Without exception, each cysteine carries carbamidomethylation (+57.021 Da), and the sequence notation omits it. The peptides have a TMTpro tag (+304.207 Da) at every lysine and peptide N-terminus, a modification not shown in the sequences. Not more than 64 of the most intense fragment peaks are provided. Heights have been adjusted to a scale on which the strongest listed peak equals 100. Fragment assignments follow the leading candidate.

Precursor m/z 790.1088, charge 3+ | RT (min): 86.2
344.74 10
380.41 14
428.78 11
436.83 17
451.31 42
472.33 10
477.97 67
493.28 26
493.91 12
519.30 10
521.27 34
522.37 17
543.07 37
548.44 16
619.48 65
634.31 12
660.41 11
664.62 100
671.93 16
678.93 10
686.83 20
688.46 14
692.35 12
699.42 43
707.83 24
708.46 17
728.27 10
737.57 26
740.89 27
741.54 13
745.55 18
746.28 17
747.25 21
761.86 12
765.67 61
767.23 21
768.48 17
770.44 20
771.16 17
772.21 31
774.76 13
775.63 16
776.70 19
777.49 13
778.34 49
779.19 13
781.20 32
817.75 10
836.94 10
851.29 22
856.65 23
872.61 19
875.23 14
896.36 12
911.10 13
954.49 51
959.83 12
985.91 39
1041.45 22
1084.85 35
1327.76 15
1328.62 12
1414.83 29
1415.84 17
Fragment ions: 451.31 = y1 | 619.48 = y3 | 954.49 = y6 | 477.97 = y6++ | 1041.45 = y7 | 521.27 = y7++ | 692.35 = y10++ | 660.41 = b3 | 872.61 = b5 | 1084.85 = b7 | 543.07 = b7++ | 1327.76 = b9 | 664.62 = b9++ | 1414.83 = b10 | 707.83 = b10++ | 959.83 = b15++ | 688.46 = y4-H3PO4 | 856.65 = y6-H3PO4 | 741.54 = b4-H2O | 519.30 = a2 | 380.41 = y5-H3PO4++ or b4++ | 1328.62 = b9 M+1 | 1415.84 = b10 M+1
Possible identities:
1. NQLVLIVNESPAS[Phospho]PAK - 99%
Matched intensity: 46%; Bond coverage: 8 of 15; Precursor neutral mass: 2367.305 Da; Residues whose order the peaks leave open: N1-L3, V4-L5, N8-E9, P11-S13, P14-A15

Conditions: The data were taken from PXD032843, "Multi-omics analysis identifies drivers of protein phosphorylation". Origin (species): Mus musculus. Conditions of this sample: strain: Collaborative Cross strains (mixed in multiplex); material: kidney; treatment: fasted 6 hours; extract: Fe-NTA phosphopeptide enrichment; multiplexed samples: male and female mice of 58 Collaborative Cross strains plus pooled reference. The peptides come from proteins digested with trypsin. The experiment used CID for fragmentation. The fragment scans are low resolution (about ±0.5 m/z).